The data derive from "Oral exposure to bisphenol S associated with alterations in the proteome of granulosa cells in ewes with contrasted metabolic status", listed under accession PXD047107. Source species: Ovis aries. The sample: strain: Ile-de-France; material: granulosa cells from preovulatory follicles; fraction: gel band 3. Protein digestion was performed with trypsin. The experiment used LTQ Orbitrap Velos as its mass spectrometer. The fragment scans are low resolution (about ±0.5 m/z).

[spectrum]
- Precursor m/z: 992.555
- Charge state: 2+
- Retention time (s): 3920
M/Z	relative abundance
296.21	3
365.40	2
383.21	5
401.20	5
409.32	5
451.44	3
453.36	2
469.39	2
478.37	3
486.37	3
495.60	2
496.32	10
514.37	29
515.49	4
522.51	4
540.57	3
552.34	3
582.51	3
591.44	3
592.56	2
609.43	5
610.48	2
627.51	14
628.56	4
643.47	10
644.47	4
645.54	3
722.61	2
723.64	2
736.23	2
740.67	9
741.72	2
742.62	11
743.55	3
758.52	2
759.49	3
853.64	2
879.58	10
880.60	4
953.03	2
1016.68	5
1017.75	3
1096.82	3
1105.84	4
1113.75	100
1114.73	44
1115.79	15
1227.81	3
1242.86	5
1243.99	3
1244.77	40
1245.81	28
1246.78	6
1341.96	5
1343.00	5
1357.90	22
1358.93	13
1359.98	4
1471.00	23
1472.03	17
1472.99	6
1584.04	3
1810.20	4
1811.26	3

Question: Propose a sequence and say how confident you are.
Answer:
1. LSSLIIIMPHHVEPLER (prob. 99%)

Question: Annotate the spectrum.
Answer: 1113.75 [y9]; 1114.73 [y9 iso1]; 1244.77 [y10]; 514.37 [y4 or b5]; 1245.81 [y10 iso1]; 1471.00 [b13 or y12]; 1357.90 [y11]; 627.51 [b6]; 1358.93 [y11 iso1]; 742.62 [y6]; 879.58 [y7]; 496.32 [b5-H2O or y4-H2O]; 643.47 [y5]; 740.67 [b7]; 1016.68 [y8]; 609.43 [b6-H2O]; 1242.86 [b11]; 1341.96 [b12]; 1343.00 [b12 iso1]; 644.47 [y5 iso1]; 1105.84 [b10]; 628.56 [b6 iso1]; 1810.20 [b16]; 880.60 [y7 iso1]; 1017.75 [y8 iso1]; 1243.99 [b11 iso1]; 743.55 [y6 iso1]; 1811.26 [b16 iso1]; 1227.81 [y10-NH3]; 1584.04 [y13]; 723.64 [b7-NH3]; 722.61 [b7-H2O]; 741.72 [b7 iso1]; 853.64 [b8-H2O]

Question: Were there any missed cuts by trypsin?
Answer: There are none.

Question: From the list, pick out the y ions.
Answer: y5, y6, y7, y8, y9, y10, y11 and y13.

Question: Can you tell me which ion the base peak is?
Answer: m/z 1113.75 is due to y9, that is, the last 9 residues (PHHVEPLER), charge 1+.

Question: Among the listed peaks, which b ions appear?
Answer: b6, b7, b10, b11, b12 and b16.